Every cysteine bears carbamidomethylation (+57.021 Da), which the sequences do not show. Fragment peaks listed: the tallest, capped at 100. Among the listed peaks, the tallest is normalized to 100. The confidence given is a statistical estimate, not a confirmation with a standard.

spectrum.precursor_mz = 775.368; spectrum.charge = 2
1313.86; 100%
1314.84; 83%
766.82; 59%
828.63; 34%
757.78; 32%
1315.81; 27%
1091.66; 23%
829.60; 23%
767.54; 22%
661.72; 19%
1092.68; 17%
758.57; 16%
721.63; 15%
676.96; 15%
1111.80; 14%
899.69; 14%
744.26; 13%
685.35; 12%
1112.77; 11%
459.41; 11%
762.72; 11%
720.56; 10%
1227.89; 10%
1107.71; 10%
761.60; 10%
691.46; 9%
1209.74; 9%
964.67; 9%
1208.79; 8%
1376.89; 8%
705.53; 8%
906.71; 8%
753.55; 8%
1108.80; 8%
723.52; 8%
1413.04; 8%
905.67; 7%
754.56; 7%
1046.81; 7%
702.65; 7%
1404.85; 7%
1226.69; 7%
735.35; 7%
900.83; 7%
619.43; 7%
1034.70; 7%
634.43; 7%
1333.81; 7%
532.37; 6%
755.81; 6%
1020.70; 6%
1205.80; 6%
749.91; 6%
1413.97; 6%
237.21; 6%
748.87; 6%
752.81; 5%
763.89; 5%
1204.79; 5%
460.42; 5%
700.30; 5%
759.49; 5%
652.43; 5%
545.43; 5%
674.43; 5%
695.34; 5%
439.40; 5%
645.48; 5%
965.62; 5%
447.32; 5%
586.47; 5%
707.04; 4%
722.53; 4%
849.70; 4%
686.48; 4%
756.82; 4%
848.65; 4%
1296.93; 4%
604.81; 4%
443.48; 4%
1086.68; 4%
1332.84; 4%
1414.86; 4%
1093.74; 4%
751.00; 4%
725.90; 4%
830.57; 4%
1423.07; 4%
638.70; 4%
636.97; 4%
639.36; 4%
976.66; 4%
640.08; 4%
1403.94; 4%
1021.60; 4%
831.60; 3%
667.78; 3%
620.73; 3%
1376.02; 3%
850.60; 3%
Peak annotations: y4 (459.41); y6 +FD (721.63); y8 +NE (964.67); y9 +F (1111.80); y10 +D (1226.69); y11 +S (1313.86); y12^2+ +V (707.04); b4 (439.40); b5 +F (586.47); b7 +NE (829.60); b8 +F (976.66); b9 +D (1091.66); b10 +L (1204.79); b11 +Q (1332.84); b12 +A (1403.94); y10-H2O (1208.79); y10-NH3 (1209.74); precursor-H2O^2+ (766.82); y6 M+1 (722.53); b7 M+1 (830.57); y8 M+1 (965.62); b9 M+1 (1092.68); y9 M+1 (1112.77); y11 M+1 (1314.84)
Plausible peptides:
1. HVSDFNEFDLQAK (0.99)
Modifications: none
Formula: C69H100N18O23
Calculated mass: 1548.7209 Da
Intensity explained: 43%
Backbone bonds with an ion: 11 of 12
Species: Selaginella moellendorffii

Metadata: The sample material stems from Selaginella moellendorffii. Conditions of this sample: run type: fraction series; material: green tissue; extract: native protein extract, size exclusion chromatography; fraction: SEC fraction 30. Protease: trypsin. Run on Orbitrap Fusion Lumos. Fragment m/z values are accurate only to about 0.5.